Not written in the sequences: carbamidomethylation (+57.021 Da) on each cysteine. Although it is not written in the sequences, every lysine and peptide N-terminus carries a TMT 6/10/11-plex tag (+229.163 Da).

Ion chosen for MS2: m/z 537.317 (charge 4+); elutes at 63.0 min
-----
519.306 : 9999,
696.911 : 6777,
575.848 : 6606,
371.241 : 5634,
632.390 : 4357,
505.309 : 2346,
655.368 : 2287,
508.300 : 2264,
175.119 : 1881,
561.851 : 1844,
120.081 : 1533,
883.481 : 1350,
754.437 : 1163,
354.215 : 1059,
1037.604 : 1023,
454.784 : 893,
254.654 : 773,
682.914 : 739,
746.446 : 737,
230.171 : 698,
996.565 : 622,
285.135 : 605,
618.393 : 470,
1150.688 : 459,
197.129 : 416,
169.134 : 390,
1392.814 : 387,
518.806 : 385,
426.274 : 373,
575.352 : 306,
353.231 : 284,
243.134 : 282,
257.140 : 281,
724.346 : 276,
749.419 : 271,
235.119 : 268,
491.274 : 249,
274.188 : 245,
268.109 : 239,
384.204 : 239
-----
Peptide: KTYGEILEVFHPVR
Match probability: 0.99
Monoisotopic mass: 2145.2352 Da; Cleavages seen: 11 of 13; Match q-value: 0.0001; Protein: NADH dehydrogenase [ubiquinone] 1 subunit C2 (Ndufc2, G3I5D2); Organism: Cricetulus griseus; Observed mass: 2145.239 Da
Ion assignments:
mz,ion
120.08,Imm-F
169.13,int(PV-28)
175.12,y1
197.13,int(PV)
230.17,whole tag
235.12,int(HP)
243.13,int(EI)
254.65,y4^2
257.14,int(FH-28)
274.19,y2
285.14,int(FH)
353.23,y3-18
354.22,y3-17
371.24,y3
384.20,int(VFH)
426.27,b3^2
454.78,b4^2
491.27,y4-17
508.30,y4
519.31,b5^2
575.85,b6^2
632.39,b7^2
655.37,y5
696.91,b8^2
746.45,b9^2
754.44,y6
883.48,y7
996.57,y8
1037.60,b5
1150.69,b6
1392.81,b8

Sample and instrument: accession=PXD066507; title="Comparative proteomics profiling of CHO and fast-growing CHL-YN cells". Sampled organism(s): Cricetulus griseus. Recorded for this sample: tmt channels: CHO-K1-IgG cells, CHL-YN-IgG cells, lung tissue (triplicates); fraction: 24. Enzyme: trypsin. Spectra from Orbitrap Fusion Lumos, fragmentation method HCD.